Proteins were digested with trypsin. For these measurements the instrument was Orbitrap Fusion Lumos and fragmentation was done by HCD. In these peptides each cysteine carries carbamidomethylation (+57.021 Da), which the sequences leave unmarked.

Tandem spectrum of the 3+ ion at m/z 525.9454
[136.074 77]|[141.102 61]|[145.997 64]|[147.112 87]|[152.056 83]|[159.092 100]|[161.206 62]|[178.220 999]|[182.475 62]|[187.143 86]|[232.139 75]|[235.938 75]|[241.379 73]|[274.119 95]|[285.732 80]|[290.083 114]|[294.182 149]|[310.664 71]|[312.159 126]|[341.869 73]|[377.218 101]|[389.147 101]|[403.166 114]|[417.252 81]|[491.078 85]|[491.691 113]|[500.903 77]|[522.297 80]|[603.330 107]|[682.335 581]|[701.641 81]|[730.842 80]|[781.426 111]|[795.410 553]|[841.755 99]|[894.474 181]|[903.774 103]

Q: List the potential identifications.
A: DPNK[GG]LVLCEVFK
P(correct): 99%

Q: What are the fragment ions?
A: {"y1": 147.112, "y2": 294.182, "internal LCE": 403.166, "y4": 522.297, "y5": 682.335, "b6": 781.426, "y6": 795.410, "y7": 894.474}